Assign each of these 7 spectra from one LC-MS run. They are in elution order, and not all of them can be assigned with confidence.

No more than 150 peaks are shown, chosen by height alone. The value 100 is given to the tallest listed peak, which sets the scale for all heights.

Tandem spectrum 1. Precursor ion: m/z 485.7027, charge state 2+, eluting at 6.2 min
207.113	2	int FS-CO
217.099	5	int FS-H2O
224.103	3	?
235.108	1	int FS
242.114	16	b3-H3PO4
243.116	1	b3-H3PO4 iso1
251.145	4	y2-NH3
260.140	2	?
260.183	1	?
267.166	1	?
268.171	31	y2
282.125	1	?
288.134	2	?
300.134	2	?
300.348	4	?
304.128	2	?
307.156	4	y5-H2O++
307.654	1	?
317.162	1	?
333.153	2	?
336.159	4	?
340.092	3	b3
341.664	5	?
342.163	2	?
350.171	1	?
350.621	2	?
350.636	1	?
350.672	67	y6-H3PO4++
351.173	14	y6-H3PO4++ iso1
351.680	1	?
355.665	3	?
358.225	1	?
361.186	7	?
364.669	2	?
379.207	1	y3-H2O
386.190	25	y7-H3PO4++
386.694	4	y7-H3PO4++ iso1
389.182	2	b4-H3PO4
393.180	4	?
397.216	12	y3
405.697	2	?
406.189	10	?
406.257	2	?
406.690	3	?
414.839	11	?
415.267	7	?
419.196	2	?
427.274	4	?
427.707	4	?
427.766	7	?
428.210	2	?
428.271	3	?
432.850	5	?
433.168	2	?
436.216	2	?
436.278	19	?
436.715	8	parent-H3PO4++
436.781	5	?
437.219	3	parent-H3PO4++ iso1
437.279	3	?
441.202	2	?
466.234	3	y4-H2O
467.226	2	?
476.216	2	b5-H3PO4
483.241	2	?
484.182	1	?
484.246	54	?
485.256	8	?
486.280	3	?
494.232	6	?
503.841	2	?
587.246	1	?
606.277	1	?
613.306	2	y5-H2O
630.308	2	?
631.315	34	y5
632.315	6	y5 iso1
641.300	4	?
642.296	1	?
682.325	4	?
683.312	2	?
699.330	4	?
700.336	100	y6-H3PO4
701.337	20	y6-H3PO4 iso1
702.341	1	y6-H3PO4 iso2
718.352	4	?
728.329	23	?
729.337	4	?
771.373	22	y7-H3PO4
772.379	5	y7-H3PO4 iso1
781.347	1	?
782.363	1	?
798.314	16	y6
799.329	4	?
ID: TAS[Phospho]FSESR[Label:13C(6)]
Confidence: confident
Error: +0.9 ppm; Cleavages seen: 4 of 7; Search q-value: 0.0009; Neutral mass: 969.391 Da

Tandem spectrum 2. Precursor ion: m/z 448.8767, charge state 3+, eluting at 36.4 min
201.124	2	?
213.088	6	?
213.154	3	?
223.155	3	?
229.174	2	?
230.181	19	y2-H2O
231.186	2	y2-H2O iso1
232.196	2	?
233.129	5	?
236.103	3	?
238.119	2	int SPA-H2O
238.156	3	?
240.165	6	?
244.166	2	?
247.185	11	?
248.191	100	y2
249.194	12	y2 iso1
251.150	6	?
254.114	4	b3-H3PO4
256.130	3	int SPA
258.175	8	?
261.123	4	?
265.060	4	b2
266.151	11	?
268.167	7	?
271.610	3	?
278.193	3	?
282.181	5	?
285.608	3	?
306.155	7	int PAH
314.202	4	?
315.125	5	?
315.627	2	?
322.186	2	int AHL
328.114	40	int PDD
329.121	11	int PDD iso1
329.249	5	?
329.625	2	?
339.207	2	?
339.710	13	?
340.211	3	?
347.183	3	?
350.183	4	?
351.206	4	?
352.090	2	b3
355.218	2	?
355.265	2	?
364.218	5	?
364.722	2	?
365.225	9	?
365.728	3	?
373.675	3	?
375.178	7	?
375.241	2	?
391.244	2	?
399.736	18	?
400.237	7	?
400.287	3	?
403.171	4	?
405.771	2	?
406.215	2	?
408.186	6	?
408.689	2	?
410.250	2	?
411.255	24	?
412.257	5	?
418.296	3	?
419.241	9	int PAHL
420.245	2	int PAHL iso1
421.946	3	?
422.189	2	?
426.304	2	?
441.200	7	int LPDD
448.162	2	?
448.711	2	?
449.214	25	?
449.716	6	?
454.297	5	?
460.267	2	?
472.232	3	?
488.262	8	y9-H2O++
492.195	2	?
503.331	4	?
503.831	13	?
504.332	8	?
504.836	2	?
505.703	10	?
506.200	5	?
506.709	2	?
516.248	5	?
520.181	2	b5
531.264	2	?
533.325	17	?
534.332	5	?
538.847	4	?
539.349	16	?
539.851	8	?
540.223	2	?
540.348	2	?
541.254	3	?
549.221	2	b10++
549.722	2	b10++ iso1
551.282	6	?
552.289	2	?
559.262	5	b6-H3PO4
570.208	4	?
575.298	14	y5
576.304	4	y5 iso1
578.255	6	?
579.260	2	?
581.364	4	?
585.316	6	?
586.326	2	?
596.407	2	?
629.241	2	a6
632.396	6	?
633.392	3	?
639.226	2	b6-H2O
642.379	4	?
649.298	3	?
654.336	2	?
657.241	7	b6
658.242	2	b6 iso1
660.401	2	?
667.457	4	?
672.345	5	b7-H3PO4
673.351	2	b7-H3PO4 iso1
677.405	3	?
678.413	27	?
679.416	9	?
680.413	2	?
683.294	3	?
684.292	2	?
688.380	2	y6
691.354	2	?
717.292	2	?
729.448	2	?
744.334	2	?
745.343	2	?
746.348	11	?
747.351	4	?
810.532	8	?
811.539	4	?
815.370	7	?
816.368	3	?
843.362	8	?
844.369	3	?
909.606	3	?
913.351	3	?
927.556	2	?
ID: S[Phospho]PSPAHLPDDPK[Label:2H(4)]
Confidence: fairly confident
Other possibilities: SPS[Phospho]PAHLPDDPK[Label:2H(4)] (doubtful)
Localization is not certain.
Error: +1.6 ppm; Cleavages seen: 6 of 11; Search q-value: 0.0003; Neutral mass: 1343.608 Da

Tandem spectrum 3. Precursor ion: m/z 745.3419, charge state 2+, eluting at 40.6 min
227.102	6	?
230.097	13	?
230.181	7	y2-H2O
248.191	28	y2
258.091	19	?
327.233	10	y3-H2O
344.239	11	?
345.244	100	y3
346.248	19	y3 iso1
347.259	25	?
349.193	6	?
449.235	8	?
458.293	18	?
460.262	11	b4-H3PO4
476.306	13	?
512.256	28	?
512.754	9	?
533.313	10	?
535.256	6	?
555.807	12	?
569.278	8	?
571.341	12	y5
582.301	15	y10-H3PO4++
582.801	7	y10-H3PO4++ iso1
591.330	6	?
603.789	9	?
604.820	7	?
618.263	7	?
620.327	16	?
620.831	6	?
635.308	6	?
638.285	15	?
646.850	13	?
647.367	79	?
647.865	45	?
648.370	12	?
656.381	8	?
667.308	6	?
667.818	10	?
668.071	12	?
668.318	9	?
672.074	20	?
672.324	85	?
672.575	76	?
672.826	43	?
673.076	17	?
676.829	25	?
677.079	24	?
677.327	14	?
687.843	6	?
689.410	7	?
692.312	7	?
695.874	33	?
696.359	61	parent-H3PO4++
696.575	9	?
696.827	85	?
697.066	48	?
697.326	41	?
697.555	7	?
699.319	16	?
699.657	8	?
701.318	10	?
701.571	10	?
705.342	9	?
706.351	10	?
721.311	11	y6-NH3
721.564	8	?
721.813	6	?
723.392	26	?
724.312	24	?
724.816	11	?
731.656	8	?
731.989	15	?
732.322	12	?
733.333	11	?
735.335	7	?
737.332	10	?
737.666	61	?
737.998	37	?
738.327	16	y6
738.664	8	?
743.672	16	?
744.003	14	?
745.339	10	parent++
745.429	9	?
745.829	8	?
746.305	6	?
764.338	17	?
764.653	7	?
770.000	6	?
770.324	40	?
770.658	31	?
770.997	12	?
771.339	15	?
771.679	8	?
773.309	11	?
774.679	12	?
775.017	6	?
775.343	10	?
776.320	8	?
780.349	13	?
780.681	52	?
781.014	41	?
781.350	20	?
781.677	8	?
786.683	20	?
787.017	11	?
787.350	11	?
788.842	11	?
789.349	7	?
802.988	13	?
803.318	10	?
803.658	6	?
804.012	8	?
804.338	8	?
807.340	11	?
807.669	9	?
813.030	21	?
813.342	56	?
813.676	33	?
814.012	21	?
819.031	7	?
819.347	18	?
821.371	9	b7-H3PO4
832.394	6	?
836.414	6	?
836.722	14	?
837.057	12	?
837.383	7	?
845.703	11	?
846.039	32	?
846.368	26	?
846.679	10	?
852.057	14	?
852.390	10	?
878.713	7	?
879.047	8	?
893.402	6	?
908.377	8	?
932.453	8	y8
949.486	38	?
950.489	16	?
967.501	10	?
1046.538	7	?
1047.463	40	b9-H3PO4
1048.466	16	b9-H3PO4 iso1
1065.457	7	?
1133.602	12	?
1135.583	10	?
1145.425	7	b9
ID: IDS[Phospho]R[Label:13C(6)]PPS[Phospho]PEPPK[Label:2H(4)]
Confidence: leaning
Neutral mass: 1488.669 Da

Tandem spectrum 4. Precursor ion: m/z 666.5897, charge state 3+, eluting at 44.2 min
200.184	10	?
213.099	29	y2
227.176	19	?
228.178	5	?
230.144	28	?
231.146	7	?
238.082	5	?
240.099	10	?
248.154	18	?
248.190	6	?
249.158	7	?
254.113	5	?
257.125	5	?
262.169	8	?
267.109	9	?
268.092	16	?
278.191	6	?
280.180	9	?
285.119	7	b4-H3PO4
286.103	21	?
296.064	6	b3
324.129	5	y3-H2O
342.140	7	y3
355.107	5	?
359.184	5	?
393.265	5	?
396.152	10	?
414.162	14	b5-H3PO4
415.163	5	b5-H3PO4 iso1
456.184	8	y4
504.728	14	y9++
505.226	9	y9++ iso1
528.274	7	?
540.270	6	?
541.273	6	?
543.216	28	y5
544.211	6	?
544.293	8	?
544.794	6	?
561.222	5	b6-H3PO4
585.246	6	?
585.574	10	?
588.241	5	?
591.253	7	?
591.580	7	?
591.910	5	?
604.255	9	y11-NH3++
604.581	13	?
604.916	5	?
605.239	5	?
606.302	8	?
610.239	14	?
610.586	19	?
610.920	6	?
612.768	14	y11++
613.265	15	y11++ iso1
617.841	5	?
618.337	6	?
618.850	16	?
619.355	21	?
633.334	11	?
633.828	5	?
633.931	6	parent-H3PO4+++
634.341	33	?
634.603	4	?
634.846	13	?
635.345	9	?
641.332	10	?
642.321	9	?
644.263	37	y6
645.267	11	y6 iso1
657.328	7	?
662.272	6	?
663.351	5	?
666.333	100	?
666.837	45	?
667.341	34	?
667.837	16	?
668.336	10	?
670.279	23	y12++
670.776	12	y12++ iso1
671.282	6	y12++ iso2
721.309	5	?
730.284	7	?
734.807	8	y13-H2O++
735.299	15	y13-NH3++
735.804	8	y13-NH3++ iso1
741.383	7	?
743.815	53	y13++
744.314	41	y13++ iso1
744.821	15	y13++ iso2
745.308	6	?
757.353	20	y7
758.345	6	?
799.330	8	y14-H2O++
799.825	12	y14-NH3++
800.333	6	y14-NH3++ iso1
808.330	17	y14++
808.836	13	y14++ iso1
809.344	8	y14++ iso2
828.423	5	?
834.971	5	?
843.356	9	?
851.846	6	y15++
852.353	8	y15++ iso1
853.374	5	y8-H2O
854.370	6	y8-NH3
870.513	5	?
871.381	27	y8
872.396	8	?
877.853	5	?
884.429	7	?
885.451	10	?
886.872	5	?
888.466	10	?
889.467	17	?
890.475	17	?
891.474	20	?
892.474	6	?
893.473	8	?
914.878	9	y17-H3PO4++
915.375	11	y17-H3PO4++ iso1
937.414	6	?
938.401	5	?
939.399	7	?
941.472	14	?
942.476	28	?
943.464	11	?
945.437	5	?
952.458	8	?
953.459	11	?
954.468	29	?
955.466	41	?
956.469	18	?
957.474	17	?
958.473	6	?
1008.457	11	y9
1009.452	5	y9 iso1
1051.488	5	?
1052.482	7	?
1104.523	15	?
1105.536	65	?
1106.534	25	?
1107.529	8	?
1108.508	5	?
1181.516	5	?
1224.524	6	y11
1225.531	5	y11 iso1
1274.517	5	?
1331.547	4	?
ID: AGS[Phospho]SEFDSEHNLTSNEGH
Confidence: fairly confident
Other possibilities: AGSS[Phospho]EFDSEHNLTSNEGH (doubtful)
Localization is not certain.
Error: +1.8 ppm; Cleavages seen: 13 of 17; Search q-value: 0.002; Neutral mass: 1996.747 Da

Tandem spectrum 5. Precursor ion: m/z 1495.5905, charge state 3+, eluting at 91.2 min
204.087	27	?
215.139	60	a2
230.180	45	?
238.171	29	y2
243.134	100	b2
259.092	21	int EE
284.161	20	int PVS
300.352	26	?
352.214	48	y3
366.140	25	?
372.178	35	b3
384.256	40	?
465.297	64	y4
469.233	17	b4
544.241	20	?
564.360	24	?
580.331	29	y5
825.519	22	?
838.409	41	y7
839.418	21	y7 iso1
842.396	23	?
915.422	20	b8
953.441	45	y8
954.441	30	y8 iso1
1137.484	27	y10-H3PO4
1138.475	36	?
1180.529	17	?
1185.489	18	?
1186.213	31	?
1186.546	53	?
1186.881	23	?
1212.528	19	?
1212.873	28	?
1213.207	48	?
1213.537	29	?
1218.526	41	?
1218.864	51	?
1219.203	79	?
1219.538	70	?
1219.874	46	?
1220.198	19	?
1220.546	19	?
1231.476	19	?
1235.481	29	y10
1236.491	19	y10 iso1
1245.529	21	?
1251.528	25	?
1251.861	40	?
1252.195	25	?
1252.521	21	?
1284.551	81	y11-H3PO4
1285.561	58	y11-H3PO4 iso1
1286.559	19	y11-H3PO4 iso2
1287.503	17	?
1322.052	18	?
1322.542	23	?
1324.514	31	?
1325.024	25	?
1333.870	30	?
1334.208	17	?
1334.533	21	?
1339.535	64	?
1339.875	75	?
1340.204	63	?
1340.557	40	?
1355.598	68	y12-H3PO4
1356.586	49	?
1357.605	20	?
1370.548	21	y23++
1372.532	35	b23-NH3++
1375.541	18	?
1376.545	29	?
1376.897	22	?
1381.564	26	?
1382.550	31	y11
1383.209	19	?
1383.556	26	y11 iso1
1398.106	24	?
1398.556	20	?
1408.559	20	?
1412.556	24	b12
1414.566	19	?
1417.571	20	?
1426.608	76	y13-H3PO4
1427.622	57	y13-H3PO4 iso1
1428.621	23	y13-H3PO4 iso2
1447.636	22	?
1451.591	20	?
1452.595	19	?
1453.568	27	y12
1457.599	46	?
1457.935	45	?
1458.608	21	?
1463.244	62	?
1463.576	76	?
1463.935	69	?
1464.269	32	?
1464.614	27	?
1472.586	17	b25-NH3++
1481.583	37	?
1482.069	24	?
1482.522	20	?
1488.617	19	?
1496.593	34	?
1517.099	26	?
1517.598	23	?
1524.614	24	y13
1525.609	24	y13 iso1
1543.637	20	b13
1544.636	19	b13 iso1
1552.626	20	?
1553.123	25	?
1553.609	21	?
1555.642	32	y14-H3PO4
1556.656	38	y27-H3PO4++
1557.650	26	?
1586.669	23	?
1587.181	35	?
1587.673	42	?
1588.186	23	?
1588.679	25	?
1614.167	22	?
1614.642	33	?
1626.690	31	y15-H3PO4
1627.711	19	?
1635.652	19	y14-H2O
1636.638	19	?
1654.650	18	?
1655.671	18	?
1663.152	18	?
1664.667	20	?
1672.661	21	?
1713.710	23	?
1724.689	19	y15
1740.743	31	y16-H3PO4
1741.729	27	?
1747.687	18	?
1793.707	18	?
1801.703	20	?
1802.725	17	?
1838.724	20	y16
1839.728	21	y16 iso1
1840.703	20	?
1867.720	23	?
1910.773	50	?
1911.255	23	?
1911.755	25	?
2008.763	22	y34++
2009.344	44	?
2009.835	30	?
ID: IEEPVSMEMDNHMSDK[Label:2H(4)]DESC[Carbamidomethyl]YDNAEAAFS[Phospho]DDEEDLNSK[Label:2H(4)]
Confidence: confident
Error: +3.0 ppm; Cleavages seen: 19 of 37; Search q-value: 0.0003; Neutral mass: 4483.750 Da

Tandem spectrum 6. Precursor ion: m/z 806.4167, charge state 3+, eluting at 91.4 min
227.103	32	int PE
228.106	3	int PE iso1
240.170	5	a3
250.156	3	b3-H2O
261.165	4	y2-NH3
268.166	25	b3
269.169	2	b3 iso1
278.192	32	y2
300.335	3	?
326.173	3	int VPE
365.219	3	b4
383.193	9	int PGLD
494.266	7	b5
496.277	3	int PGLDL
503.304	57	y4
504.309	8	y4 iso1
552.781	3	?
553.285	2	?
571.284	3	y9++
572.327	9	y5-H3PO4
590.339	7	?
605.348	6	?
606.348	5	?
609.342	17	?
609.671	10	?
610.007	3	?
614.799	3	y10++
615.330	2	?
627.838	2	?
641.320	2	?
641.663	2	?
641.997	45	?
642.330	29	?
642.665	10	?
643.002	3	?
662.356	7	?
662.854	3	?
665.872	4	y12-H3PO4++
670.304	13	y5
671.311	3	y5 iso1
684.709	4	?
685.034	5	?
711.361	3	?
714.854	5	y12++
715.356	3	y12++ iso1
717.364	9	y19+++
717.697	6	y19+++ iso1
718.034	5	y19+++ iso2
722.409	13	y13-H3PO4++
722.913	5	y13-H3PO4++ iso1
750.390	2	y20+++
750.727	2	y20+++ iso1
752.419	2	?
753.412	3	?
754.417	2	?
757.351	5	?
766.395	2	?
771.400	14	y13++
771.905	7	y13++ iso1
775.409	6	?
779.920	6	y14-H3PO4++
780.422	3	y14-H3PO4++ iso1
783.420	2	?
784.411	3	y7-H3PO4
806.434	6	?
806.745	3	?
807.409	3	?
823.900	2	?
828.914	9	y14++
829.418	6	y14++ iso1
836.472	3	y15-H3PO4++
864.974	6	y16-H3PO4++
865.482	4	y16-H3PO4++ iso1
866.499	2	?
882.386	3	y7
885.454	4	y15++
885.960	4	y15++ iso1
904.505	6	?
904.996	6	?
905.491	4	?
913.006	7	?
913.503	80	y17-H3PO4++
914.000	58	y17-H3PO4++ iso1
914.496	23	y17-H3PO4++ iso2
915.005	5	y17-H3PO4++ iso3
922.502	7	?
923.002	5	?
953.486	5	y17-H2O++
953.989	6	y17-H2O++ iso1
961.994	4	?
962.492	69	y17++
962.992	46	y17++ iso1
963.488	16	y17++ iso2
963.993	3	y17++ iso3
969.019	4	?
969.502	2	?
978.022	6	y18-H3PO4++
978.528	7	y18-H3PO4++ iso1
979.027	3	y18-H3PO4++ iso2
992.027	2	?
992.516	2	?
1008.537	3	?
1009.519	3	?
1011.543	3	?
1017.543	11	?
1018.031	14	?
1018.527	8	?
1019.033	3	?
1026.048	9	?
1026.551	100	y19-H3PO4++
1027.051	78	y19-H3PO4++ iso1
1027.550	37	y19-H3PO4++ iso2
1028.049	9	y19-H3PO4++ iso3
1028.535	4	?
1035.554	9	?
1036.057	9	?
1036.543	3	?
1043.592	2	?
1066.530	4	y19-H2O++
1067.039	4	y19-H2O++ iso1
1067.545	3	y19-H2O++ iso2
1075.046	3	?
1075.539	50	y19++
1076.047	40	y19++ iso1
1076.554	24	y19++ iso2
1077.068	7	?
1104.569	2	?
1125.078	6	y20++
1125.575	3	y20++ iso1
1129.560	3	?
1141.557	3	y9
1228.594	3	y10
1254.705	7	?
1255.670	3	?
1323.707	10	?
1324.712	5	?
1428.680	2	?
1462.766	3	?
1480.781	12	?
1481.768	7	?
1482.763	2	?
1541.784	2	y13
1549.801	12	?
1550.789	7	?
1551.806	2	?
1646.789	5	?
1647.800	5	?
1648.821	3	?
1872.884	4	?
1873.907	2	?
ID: APVPEPGLDLSLSPR[Label:13C(6)]PDS[Phospho]PQPR[Label:13C(6)]
Confidence: confident
Error: +3.8 ppm; Cleavages seen: 14 of 21; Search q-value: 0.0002; Neutral mass: 2416.228 Da

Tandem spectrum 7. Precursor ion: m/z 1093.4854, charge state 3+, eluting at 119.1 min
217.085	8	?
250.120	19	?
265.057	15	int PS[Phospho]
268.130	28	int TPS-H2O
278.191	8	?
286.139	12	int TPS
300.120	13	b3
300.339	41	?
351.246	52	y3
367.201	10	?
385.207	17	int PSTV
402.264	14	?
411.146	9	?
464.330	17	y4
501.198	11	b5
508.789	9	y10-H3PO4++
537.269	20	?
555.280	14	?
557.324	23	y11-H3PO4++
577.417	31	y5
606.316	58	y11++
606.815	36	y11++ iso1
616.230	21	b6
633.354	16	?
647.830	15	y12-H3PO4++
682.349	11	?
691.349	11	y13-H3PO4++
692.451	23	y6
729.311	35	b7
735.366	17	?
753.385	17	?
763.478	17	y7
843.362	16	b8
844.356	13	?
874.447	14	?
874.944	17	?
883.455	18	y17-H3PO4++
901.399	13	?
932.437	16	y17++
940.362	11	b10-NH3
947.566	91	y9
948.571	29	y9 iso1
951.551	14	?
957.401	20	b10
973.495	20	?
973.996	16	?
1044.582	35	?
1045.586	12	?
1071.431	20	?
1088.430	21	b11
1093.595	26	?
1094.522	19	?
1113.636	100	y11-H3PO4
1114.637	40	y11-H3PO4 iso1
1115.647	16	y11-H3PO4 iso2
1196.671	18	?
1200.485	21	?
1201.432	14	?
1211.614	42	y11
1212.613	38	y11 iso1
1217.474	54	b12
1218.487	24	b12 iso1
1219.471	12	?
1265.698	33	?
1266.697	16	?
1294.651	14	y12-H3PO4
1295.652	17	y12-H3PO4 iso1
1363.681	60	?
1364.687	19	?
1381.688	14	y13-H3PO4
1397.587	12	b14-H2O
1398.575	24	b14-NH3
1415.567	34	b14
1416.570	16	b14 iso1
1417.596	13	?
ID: DPSSNDINGGMEPTPSTVST[Phospho]PS[Phospho]PSADLLGLR[Label:13C(6)]
Confidence: fairly confident
Other possibilities: DPSSNDINGGMEPTPSTVS[Phospho]TPS[Phospho]PSADLLGLR[Label:13C(6)] (doubtful)
Localization is not certain.
Error: +4.6 ppm; Cleavages seen: 16 of 30; Neutral mass: 3277.434 Da

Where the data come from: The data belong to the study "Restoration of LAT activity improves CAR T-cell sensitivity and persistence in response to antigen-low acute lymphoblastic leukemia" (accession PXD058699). Organism(s): Homo sapiens. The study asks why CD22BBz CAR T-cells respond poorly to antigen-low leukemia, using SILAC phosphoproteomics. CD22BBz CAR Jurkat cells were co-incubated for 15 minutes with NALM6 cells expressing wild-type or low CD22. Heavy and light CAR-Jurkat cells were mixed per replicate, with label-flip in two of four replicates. Conditions of this sample: strain: Jurkat (CD22BBz CAR clone) co-incubated with NALM6; material: cells; time: 15 min co-incubation; extract: phosphopeptides (TiO2 and Fe-NTA enrichment); fraction: high pH fraction 6. Digestion protease: trypsin. Tandem mass spectra were obtained on Q Exactive HF-X by means of HCD fragmentation.